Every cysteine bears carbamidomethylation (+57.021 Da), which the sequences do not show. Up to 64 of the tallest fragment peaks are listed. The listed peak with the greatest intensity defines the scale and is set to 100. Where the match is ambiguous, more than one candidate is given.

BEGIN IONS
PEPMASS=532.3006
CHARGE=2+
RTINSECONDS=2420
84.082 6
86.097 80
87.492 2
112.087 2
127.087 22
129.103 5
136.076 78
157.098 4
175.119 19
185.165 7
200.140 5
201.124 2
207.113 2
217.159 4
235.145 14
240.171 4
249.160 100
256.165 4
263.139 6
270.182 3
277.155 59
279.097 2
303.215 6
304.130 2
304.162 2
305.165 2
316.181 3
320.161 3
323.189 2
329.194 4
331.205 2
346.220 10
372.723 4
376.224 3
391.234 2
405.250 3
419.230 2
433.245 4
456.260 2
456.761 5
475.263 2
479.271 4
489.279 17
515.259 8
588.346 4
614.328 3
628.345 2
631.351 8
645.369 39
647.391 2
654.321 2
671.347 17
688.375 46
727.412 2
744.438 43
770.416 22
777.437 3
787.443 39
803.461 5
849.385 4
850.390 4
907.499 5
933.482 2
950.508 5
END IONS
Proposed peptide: IYVGVGEK(+43.01)R (confidence 0.90)
Molecular formula: C47H78N14O14; Theoretical neutral mass: 1062.5822 Da; Precursor mass error: +4.2 ppm; Explained intensity: 71%; Measured neutral mass: 1062.587 Da; Residues the ladder does not order: V5-G6
Ions assigned:
86.097: immonium L/I
112.087: immonium R-NH3
129.103: internal-VG-CO
136.076: immonium Y
157.098: internal-VG
175.119: y1
235.145: internal-YV-CO
249.160: a2
256.165: internal-VGV
263.139: internal-YV
277.155: b2
316.181: y5++
320.161: internal-YVG
329.194: y2-NH3
346.220: y2
376.224: b3
405.250: a4
419.230: internal-YVGV
433.245: b4
475.263: y3
515.259: y4-NH3
614.328: y5-NH3
631.351: y5
671.347: y6-NH3
688.375: y6
770.416: y7-NH3
787.443: y7
933.482: y8-NH3
950.508: y8

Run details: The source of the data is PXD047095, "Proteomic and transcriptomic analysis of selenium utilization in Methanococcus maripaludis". Organism of origin: Methanococcus maripaludis. Conditions of this sample: strain: JJ (DSM 2067); genome: CP026606; material: cells; medium: McSe medium. The protein sample was treated with trypsin for digestion. Mass spectrometer Q Exactive, fragmentation HCD.